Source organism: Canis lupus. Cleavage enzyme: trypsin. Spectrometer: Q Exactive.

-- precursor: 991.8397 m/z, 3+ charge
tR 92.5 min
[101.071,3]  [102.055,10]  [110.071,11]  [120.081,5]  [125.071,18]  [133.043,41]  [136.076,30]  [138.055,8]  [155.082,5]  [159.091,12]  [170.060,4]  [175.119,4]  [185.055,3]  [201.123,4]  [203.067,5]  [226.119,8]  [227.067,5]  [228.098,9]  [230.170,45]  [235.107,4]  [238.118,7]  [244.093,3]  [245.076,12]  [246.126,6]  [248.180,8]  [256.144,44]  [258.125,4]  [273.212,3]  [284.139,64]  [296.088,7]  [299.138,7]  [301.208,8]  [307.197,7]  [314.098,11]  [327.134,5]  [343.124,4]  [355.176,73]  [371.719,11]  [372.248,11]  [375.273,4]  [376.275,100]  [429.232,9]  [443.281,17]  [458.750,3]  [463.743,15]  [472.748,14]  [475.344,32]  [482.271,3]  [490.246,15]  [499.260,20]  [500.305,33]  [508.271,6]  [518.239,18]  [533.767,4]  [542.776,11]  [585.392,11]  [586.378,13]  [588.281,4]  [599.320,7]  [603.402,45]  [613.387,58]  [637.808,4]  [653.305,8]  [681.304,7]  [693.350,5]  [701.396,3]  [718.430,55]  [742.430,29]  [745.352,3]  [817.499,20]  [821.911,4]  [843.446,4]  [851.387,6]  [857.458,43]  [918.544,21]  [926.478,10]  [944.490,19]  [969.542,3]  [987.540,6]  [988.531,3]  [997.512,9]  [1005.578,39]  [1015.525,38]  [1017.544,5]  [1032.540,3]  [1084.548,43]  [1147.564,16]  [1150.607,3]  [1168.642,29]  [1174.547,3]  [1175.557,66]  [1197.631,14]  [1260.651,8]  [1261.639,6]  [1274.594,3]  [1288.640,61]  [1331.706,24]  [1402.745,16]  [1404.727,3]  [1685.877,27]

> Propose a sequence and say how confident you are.
(+229.16)-AAAGIEDSAC(+57.02)IPWAYYSTVDQVK(+229.16)
Assignment confidence: secure, 99%

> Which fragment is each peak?
y1 376.275
y2 475.344
y3 603.402
y4 718.430
y5 817.499
y6 918.544
y7 1005.578
y8 1168.642
y9 1331.706
y10 1402.745
y12 1685.877
y12^2 843.446
b1 301.208
b2 372.248
b3 443.281
b4 500.305
b5 613.387
b6 742.430
b7 857.458
b8 944.490
b9 1015.525
b10 1175.557
b11 1288.640
y3-H2O 585.392
y3-NH3 586.378
b8-H2O 926.478
b9-H2O 997.512
a1 273.212
a10 1147.564
a11 1260.651
internal-DS-H2O 185.055
internal-TV 201.123
internal-DS 203.067
internal-ED-H2O 227.067
internal-AY 235.107
internal-DQ 244.093
internal-ED 245.076
internal-PW-CO 256.144
internal-WA 258.125
internal-PW 284.139
internal-YY-CO 299.138
internal-YY 327.134
internal-PWA 355.176
internal-PWAY 518.239
internal-PWAYY 681.304
immonium Q 101.071
immonium E 102.055
immonium C(cam) 133.043
immonium Y 136.076
immonium W 159.091
tag ion 230.170